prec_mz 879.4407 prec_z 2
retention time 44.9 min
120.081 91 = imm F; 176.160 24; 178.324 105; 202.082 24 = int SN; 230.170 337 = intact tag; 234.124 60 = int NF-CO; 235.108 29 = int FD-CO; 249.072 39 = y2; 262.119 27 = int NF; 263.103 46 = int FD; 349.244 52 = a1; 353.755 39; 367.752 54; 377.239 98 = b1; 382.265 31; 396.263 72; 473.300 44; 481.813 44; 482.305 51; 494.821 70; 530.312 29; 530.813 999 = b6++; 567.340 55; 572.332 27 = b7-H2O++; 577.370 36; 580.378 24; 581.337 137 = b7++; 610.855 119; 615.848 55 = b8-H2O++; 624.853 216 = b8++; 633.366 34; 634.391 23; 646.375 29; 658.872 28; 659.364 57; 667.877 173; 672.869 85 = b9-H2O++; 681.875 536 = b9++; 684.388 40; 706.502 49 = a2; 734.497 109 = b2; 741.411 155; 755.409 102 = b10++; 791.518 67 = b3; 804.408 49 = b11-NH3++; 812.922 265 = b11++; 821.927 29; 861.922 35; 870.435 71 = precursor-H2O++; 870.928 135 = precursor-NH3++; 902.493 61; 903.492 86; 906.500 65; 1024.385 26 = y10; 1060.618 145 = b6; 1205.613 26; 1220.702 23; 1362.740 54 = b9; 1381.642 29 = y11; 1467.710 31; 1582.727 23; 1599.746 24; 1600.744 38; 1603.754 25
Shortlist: {"(tmt)-FK(tmt)GPGDTSNFDD": "99%"}
Molecular formula: C72[13C]8H118N16[15N]2O26
Calculated mass: 1756.8674 Da
Precursor error: -0.3 ppm
Matched intensity: 69%
Cleavages seen: 9 of 11
Protein: cAMP-dependent protein kinase catalytic subunit alpha (Prkaca, P05132)
Organism: Mus musculus
Measured neutral mass: 1756.867 Da
Cleavage: one end was not made by the enzyme
Residues the ladder does not order: P4-D6

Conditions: The specimen is from Mus musculus. Conditions of this sample: strain: C57BL/6J; material: quadriceps muscle; extract: TiO2 phosphopeptide enrichment (acetyl-lysine flow-through); sex: male; mixed groups: young, aged, aged + Corylin, pooled reference. Proteins were subjected to digestion with trypsin. For these measurements the instrument was Orbitrap Fusion Lumos.